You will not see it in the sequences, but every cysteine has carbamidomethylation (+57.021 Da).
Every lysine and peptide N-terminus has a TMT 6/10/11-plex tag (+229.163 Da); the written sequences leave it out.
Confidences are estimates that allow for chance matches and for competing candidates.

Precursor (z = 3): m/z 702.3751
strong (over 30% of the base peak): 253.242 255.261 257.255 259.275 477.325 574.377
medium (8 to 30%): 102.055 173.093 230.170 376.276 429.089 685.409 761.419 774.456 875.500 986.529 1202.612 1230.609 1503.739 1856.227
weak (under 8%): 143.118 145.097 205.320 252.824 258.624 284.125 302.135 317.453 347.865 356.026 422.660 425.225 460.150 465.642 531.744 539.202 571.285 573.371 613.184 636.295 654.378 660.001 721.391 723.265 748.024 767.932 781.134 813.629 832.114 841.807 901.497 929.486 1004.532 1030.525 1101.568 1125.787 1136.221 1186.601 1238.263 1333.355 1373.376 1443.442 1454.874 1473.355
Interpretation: RSPTEETAETAEPTK (confidence 99%)
PTMs: only the fixed ones | Chemical formula: C83[13C]8H151N21[15N]2O33 | Calculated mass: 2104.1054 Da | Explained intensity: 42% | Source protein: Glycogenin glucosyltransferase (MGAL_10B012400, A0A8B6HP07) | Taxon: Mytilus galloprovincialis | Stretches of unproven order: R1-E6, A11-E12
Matched peaks:
102.06 immonium E
230.17 cleaved tag
284.13 internal ETA-H2O
302.14 internal ETA
376.28 y1
477.33 y2
574.38 y3
654.38 b4-NH3
685.41 y4-H2O
774.46 y5
875.50 y6
901.50 a6
929.49 b6
986.53 y7-H2O
1004.53 y7
1030.53 b7
1101.57 b8
1202.61 a9
1230.61 b9

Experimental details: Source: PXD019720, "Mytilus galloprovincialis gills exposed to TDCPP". In terms of species, the sample is from Mytilus galloprovincialis. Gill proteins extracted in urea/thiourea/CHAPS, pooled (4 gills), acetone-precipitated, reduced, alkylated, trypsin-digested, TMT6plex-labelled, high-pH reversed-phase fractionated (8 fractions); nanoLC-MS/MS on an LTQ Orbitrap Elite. The sample: run type: fraction series; material: gills; mixed conditions: control, solvent control (acetone) and TDCPP 10 µg/L at 7 and 28 days; extract: high pH reversed-phase peptide fraction; fraction: fraction 1. Enzyme used for proteolysis: trypsin. MS used: LTQ Orbitrap Elite.